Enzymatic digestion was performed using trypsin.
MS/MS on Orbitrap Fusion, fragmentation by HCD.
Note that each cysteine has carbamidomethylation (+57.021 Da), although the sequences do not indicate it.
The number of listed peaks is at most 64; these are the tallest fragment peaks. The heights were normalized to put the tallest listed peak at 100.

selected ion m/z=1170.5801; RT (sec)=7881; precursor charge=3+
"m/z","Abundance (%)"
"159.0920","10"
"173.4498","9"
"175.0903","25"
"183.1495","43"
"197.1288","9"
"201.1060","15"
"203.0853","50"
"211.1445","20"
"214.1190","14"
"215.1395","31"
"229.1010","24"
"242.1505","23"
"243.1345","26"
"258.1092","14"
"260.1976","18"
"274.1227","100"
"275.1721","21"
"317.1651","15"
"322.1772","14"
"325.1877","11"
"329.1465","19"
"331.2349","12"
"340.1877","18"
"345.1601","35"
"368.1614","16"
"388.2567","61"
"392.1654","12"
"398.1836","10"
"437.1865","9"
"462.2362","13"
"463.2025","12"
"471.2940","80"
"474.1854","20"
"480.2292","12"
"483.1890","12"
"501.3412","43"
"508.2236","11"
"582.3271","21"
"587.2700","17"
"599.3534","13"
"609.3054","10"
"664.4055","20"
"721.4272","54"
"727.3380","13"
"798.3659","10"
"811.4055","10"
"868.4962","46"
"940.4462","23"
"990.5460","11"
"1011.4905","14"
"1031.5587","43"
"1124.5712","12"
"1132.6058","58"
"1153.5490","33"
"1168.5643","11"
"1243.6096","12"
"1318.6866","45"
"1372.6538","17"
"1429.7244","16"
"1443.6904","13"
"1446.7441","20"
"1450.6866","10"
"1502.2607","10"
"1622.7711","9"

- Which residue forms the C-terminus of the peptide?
  K (lysine).

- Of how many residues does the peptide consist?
  32 residues long.

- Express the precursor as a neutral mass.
  That works out to 3508.718 Da: (m/z − 1.00728) × 3.

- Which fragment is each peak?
    260.20 y2
  331.23 y3
  388.26 y4
  501.34 y5
  664.41 y6
  721.43 y7
  868.50 y8
  1031.56 y9
  1132.61 y10
  1318.69 y11
  1446.74 y12
  203.09 b2
  274.12 b3
  345.16 b4
  508.22 b5
  1153.55 b11
  1450.69 b14
  1622.77 b16
  940.45 b18 2+
  1429.72 y12-NH3
  175.09 a2
  317.17 a4
  480.23 a5
  214.12 internal AAA
  242.15 internal IQ
  258.11 internal QE
  329.15 internal AQE
  368.16 internal YGF
  483.19 internal YGFD
  159.09 immonium W

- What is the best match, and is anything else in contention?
  MAAAYGFDIGRPAETAQEAIQWTYFGYLGAIK
Probability correct: 99%
Competing matches: none

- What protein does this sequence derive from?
  Formate acetyltransferase (pflB, D5RDZ7), residues 224 to 255.

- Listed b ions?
  b2, b3, b4, b5, b11, b14, b16 and b18.

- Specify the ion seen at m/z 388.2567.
  That peak, m/z 388.2567, is y4: the last 4 residues (GAIK), charge 1+.